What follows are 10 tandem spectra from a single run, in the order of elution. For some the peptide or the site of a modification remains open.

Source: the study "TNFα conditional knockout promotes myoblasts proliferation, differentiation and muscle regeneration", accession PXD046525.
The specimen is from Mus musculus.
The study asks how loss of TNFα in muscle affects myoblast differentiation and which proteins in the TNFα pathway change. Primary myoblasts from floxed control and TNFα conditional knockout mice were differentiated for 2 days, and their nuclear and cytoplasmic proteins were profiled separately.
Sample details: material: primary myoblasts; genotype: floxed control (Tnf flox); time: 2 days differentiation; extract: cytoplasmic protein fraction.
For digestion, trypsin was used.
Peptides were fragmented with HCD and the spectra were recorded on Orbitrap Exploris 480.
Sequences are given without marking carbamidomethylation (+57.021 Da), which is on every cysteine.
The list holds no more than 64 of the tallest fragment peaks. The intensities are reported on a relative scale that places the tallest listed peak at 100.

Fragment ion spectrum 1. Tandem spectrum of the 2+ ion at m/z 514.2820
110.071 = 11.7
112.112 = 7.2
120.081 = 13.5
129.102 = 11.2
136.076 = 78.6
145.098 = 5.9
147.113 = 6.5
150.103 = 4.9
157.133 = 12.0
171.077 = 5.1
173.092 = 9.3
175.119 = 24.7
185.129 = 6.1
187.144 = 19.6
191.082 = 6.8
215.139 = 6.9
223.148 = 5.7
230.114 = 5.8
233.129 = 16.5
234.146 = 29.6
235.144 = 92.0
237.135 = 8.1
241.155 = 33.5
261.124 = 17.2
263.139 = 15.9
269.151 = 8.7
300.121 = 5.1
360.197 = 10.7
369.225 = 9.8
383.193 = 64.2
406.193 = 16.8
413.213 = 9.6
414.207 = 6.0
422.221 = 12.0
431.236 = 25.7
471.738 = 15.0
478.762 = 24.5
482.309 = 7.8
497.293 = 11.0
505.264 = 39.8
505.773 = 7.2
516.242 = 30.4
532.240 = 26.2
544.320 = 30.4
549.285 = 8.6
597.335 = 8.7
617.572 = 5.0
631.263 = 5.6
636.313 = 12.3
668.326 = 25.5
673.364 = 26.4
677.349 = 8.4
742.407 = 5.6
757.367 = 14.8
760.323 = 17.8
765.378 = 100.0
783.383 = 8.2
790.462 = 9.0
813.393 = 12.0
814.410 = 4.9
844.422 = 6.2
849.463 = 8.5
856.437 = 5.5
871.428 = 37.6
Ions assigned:
175.119: y1
360.197: y3
431.236: y4
544.320: y5
673.364: y6
422.221: y8++
478.762: y9++
185.129: b2
414.207: y4-NH3
413.213: y8-H2O++
765.378: b8-NH3
157.133: a2
300.121: int. T[-18.0106]SE
Proposed peptide: ALT[-18.0106]SELANAR (prob. 55%); or ALTS[-18.0106]ELANAR (prob. 35%)
Measured neutral mass: 1026.549 Da

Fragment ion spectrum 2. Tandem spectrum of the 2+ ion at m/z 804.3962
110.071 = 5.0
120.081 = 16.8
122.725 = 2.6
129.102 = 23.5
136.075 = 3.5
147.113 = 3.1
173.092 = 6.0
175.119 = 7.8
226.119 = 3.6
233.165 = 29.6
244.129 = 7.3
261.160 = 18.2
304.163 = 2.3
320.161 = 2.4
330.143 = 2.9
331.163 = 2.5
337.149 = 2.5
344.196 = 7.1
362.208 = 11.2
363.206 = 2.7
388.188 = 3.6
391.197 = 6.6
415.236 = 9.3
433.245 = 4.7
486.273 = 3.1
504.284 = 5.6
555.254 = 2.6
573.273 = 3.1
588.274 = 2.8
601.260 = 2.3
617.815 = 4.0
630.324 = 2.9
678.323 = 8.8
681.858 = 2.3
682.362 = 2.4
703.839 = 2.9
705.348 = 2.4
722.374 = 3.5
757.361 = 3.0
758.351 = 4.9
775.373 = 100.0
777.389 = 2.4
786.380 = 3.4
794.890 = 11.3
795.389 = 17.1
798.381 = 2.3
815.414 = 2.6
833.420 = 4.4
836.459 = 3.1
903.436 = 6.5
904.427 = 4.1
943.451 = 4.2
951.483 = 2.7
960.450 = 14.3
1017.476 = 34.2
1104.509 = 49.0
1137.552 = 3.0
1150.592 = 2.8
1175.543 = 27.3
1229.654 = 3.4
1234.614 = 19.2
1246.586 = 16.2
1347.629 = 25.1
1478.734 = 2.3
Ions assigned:
175.119: y1
304.163: y2
678.323: y5
775.373: y6
903.436: y7
960.450: y8
1017.476: y9
1104.509: y10
1175.543: y11
588.274: y11++
1246.586: y12
1347.629: y13
261.160: b2
362.208: b3
433.245: b4
504.284: b5
705.348: b8
833.420: b9
757.361: y6-H2O
758.351: y6-NH3
344.196: b3-H2O
415.236: b4-H2O
486.273: b5-H2O
630.324: b7-H2O
815.414: b9-H2O
233.165: a2
795.389: p-H2O++
173.092: int. TA
226.119: int. QP
244.129: int. TAA
330.143: int. SGGQ
331.163: int. TAAS
601.260: int. PPNYE
120.081: imm. F
136.075: imm. Y
Proposed peptide: FITAASGGQPPNYER (prob. 99%)
Mass error: +2.4 ppm
Measured neutral mass: 1606.778 Da

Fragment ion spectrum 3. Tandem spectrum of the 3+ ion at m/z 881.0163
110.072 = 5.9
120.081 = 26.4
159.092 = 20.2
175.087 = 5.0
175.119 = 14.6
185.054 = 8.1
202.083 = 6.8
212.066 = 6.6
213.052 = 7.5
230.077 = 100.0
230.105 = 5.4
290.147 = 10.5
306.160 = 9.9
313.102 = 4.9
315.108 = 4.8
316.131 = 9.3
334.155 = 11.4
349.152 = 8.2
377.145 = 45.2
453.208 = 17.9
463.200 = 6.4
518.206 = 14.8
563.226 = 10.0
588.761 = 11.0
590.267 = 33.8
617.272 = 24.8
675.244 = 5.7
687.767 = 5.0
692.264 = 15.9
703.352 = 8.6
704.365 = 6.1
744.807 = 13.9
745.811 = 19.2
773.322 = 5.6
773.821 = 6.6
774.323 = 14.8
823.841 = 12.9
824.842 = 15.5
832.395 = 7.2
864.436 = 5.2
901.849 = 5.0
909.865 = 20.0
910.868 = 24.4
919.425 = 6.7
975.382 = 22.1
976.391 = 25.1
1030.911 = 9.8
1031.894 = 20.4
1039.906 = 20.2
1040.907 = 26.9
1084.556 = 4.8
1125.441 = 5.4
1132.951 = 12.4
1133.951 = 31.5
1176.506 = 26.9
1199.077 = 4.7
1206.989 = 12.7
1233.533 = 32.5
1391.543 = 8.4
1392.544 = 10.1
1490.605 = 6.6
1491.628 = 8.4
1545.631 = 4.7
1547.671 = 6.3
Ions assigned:
175.119: y1
290.147: y2
453.208: y3
590.267: y4
703.352: y5
832.395: y6
919.425: y7
1176.506: y9
588.761: y9++
1233.533: y10
617.272: y10++
1490.605: y12
745.811: y12++
774.323: y13++
824.842: y14++
975.382: y17++
1039.906: y18++
1132.951: y19++
230.077: b2
377.145: b3
563.226: b4
692.264: b5
1030.911: y18-H2O++
212.066: b2-H2O
213.052: b2-NH3
675.244: b5-NH3
202.083: a2
349.152: a3
306.160: int. FW-CO
316.131: int. WE
334.155: int. FW
463.200: int. FWE
110.072: imm. H
120.081: imm. F
159.092: imm. W
Proposed peptide: DNFWEM[+15.9949]GD[-18.0106]TGPCGPCSEIHYDR (prob. 75%); or DNFWEM[+15.9949]GDT[-18.0106]GPCGPCSEIHYDR (prob. 10%)
Measured neutral mass: 2640.027 Da

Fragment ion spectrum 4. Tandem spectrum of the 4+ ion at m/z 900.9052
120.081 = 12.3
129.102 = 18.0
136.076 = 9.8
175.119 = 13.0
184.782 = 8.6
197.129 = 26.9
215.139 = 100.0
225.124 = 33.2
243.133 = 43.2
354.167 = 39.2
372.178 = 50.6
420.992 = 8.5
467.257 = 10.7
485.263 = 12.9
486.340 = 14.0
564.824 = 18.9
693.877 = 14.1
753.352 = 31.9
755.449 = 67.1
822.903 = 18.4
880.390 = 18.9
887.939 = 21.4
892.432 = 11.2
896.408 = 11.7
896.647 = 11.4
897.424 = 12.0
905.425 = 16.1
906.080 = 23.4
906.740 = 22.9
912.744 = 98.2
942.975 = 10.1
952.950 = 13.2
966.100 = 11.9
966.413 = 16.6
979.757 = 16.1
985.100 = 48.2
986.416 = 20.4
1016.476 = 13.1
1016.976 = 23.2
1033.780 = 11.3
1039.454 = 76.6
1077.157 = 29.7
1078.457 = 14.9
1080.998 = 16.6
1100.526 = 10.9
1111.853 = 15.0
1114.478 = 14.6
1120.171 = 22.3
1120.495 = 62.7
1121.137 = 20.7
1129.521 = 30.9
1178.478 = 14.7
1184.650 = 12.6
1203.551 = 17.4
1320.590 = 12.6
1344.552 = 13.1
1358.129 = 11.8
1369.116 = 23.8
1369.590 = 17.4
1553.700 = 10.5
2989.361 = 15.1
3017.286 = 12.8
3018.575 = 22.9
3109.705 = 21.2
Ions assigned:
175.119: y1
486.340: y4
755.449: y7
564.824: y11++
693.877: y13++
822.903: y15++
1016.476: y18++
1080.998: y19++
1129.521: y20++
753.352: y20+++
880.390: y23+++
912.744: y24+++
966.100: y25+++
985.100: y26+++
1039.454: y27+++
1077.157: y28+++
1120.171: y29+++
243.133: b2
372.178: b3
485.263: b4
225.124: b2-H2O
354.167: b3-H2O
467.257: b4-H2O
1178.478: b10-H2O
215.139: a2
896.408: p-H2O++++
896.647: p-NH3++++
120.081: imm. F
136.076: imm. Y
1016.976: y18++ M+1
1120.495: y29+++ M+1
Proposed peptide: EIELYGCPPDFPEEEEEEEESSAKPGDIVVR with a sodium ion in place of a proton (+21.982 Da); the site is not settled (prob. 90%)
Measured neutral mass: 3599.592 Da

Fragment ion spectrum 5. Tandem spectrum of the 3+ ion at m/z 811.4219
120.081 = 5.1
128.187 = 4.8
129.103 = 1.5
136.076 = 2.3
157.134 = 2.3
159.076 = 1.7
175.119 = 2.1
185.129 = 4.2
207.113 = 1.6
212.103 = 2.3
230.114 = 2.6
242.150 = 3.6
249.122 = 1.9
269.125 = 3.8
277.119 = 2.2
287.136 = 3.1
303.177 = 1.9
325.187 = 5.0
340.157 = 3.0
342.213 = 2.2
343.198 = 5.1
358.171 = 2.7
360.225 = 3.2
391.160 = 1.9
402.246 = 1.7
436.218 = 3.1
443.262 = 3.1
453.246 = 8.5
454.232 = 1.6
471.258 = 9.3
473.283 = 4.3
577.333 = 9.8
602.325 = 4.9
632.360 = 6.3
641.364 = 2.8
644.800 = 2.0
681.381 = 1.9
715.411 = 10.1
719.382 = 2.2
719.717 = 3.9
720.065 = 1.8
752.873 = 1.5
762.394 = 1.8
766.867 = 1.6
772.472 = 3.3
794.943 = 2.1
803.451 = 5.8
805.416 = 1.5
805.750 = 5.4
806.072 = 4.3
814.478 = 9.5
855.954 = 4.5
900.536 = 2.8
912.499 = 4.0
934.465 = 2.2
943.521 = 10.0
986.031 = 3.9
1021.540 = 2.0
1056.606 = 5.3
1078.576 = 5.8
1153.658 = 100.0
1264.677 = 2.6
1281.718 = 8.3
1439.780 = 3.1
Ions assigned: no assignments
Proposed peptide: unassigned
Measured neutral mass: 2431.244 Da

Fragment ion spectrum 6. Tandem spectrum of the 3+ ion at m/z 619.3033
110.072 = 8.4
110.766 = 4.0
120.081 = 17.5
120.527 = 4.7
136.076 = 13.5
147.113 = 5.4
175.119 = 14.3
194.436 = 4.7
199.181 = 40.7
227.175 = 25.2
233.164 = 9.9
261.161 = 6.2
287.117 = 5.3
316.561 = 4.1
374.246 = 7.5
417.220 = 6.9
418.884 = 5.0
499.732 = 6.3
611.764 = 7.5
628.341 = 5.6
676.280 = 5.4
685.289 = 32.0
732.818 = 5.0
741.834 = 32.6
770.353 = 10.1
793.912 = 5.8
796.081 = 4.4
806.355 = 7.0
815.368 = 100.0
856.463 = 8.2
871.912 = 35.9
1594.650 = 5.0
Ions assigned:
175.119: y1
417.220: y3
770.353: y6
611.764: y10++
685.289: y11++
741.834: y12++
815.368: y13++
871.912: y14++
227.175: b2
374.246: b3
676.280: y11-H2O++
806.355: y13-H2O++
199.181: a2
233.164: int. LF-CO
261.161: int. LF
110.072: imm. H
120.081: imm. F
Proposed peptide: ILFIFIDSDHTDNQR with a sodium ion in place of a proton (+21.982 Da); the site is not settled (prob. 90%)
Measured neutral mass: 1854.888 Da

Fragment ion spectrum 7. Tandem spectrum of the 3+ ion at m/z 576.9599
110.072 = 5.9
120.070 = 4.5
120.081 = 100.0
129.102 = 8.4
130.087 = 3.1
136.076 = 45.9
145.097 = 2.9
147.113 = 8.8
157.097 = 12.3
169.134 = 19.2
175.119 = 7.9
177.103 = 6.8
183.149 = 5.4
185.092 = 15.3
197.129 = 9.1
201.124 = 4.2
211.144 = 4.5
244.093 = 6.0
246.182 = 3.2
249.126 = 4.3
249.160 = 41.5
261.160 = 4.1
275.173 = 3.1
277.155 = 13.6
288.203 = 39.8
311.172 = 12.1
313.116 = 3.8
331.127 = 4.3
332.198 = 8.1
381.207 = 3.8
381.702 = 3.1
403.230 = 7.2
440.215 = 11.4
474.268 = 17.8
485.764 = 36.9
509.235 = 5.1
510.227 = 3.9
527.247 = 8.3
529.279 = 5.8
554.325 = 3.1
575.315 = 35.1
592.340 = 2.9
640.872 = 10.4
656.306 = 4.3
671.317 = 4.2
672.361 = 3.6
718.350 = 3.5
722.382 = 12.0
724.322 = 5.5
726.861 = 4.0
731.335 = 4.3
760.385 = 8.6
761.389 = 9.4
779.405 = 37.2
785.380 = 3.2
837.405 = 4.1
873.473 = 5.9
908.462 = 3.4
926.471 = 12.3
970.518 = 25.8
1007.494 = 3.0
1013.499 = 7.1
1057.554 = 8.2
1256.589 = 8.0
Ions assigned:
175.119: y1
288.203: y2
403.230: y3
474.268: y4
575.315: y5
722.382: y6
779.405: y7
926.471: y8
1013.499: y9
1256.589: y11
726.861: y13++
277.155: b2
1007.494: b9
761.389: y7-H2O
908.462: y8-H2O
718.350: y13-NH3++
785.380: b7-H2O
249.160: a2
169.134: int. PV-CO
183.149: int. LP-CO
197.129: int. PV
211.144: int. LP
244.093: int. NE
311.172: int. PVN
313.116: int. NES-H2O
331.127: int. NES
440.215: int. PVNE
527.247: int. PVNES
120.081: imm. F
136.076: imm. Y
Proposed peptide: YLPVNESFGFTADLR (prob. 99%)
Mass error: +3.5 ppm
Measured neutral mass: 1727.858 Da

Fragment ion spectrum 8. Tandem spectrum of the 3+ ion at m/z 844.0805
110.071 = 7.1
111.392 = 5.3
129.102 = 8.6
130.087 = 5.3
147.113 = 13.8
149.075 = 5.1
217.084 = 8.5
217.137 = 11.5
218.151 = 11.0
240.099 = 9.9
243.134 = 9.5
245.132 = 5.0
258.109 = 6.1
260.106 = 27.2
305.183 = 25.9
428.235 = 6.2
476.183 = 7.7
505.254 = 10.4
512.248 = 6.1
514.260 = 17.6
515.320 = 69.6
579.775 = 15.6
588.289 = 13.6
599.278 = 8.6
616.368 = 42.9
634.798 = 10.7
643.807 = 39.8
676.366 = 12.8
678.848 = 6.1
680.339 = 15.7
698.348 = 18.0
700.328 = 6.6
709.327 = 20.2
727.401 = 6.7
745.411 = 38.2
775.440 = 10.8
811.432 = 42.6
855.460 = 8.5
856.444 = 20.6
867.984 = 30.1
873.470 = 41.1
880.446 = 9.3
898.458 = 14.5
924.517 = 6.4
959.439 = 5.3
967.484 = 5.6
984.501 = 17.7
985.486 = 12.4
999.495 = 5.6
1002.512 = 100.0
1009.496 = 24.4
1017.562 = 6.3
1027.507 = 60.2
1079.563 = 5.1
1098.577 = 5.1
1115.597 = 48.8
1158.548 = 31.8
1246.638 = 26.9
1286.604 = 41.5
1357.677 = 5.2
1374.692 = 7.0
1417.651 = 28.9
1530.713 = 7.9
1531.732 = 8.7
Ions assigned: no assignments
Proposed peptide: no reliable match
Measured neutral mass: 2529.220 Da

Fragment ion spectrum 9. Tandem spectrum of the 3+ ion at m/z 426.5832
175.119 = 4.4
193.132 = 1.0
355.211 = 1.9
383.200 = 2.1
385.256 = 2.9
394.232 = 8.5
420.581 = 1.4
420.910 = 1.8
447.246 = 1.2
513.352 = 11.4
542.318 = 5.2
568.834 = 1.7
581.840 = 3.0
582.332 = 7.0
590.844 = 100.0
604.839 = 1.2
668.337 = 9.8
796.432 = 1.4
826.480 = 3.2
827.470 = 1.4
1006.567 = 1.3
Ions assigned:
175.119: y1
385.256: y3
193.132: y3++
513.352: y4
826.480: y7
542.318: y9++
590.844: y10++
394.232: y10+++
383.200: b7++
447.246: b8++
581.840: y10-H2O++
582.332: y10-NH3++
420.581: p-H2O+++
420.910: p-NH3+++
355.211: int. PTR
668.337: int. PTRPTD
Proposed peptide: PPTRPTDKPLR (prob. 99%)
Mass error: +2.0 ppm
Measured neutral mass: 1276.728 Da

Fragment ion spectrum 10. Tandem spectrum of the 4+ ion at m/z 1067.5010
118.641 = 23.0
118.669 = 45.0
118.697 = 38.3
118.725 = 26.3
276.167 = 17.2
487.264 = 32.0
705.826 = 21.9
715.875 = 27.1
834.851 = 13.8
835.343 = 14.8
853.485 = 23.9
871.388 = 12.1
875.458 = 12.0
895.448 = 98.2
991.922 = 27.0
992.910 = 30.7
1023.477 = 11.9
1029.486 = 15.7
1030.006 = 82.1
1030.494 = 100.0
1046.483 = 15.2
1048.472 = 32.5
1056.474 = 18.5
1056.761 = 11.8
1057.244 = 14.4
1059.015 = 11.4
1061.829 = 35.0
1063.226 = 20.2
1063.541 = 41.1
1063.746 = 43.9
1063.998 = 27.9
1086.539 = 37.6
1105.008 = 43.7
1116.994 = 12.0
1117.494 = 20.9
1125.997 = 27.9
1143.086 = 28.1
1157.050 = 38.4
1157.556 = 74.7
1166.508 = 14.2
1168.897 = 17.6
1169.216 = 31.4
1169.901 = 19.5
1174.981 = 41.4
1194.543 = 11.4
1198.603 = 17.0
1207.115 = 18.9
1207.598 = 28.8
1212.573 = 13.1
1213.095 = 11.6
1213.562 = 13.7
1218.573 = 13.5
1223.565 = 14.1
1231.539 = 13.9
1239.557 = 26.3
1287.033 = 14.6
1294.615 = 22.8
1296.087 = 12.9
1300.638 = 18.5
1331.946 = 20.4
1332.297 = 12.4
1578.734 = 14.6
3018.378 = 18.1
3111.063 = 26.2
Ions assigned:
276.167: y2
715.875: y13++
895.448: y16++
1030.006: y19++
1086.539: y20++
1143.086: y21++
1207.115: y22++
1168.897: y30+++
834.851: b15++
991.922: b17++
1048.472: b18++
1105.008: b19++
1239.557: b22++
1198.603: y22-NH3++
Proposed peptide: SNTGGQAFPQCVFDHWQILPGDPFDNSSRPSQVVAETR with a sodium ion in place of a proton (+21.982 Da) (unlocalised) (prob. 40%)
Measured neutral mass: 4265.975 Da